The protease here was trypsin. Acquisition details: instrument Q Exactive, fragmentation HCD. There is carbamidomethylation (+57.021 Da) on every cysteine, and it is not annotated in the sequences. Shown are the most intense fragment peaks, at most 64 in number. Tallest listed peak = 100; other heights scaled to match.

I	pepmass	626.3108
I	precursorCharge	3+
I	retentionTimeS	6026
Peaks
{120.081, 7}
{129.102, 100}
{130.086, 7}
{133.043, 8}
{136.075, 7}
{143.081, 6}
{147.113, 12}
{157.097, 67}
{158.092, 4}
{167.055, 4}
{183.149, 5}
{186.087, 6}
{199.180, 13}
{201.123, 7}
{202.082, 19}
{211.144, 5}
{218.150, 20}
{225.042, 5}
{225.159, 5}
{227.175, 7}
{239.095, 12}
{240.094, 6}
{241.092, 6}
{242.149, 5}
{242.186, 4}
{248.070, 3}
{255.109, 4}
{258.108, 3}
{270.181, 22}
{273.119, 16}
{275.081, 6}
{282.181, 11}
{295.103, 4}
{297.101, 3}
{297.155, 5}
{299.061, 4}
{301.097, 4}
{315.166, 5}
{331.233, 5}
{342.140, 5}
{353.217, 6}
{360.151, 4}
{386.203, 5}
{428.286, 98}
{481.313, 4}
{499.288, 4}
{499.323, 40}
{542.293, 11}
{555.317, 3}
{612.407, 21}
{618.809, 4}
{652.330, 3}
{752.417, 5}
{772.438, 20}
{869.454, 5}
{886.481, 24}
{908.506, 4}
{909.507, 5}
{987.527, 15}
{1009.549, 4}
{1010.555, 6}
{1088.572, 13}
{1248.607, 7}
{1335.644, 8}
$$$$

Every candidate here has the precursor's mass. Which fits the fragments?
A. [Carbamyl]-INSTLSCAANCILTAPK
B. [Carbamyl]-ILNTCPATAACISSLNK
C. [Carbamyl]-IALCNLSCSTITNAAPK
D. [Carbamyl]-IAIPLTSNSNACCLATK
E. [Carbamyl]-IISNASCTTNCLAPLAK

Result: E, [Carbamyl]-IISNASCTTNCLAPLAK.

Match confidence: 0.85
Fragment ions: 129.102 a1, 428.286 y4, 157.097 b1, 499.323 y5, 886.481 y8, 270.181 b2, 612.407 y6, 218.150 y2, 772.438 y7, 202.082 int. SN, 273.119 int. SNA, 987.527 y9, 1088.572 y10, 147.113 y1, 542.293 b5, 282.181 int. LAP, 133.043 imm. C(cam), 1335.644 y12, 1248.607 y11, 130.086 y1-NH3, 201.123 y2-NH3, 275.081 int. NC, 353.217 int. APLA, 186.087 int. NA, 297.155 int. ISN-H2O, 211.144 int. PL, 183.149 int. PL-CO, 315.166 int. ISN, 386.203 int. ISNA, 331.233 y3, 869.454 y8-NH3, 242.186 a2, 158.092 int. NA-CO, 360.151 int. SNAS, 255.109 int. SNA-H2O, 248.070 int. SC